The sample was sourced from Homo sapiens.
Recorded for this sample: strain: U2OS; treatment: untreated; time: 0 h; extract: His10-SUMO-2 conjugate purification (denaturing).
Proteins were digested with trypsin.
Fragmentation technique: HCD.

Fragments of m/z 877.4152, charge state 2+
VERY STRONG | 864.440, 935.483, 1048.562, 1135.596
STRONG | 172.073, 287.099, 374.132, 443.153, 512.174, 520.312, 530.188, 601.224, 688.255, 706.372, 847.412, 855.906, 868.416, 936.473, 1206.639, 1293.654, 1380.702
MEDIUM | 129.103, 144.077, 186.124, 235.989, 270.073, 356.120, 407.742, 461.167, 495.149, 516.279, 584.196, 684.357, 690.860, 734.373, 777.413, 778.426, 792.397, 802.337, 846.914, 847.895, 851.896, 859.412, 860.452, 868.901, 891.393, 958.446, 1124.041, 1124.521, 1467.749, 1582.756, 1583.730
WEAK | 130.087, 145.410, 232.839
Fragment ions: 520.31: y5; 706.37: y7; 777.41: y8; 864.44: y9; 935.48: y10; 1048.56: y11; 1135.60: y12; 1206.64: y13; 1293.65: y14; 1380.70: y15; 690.86: y15 2+; 1467.75: y16; 734.37: y16 2+; 1582.76: y17; 172.07: b1; 287.10: b2; 374.13: b3; 461.17: b4; 129.10: y1-H2O; 130.09: y1-NH3; 847.41: y9-NH3; 516.28: y11-NH3 2+; 270.07: b2-NH3; 356.12: b3-H2O; 443.15: b4-H2O; 530.19: b5-H2O; 601.22: b6-H2O; 688.26: b7-H2O; 802.34: b8-NH3; 144.08: a1; 868.42: p-H2O 2+; 868.90: p-NH3 2+; 186.12: GK internal
Best candidate: [Carbamyl]-QDSSSASLASAGESTGKK, almost certain
Mods: carbamylation on the N-terminus
Elemental formula: C68H116N22O32
Theoretical neutral mass: 1752.8126 Da
Mass error: +1.9 ppm
Share of listed intensity explained: 78%
Source protein: NK-tumor recognition protein (NKTR, P30414)
Organism: Homo sapiens
Order taken from the database: G12-E13, S14-K18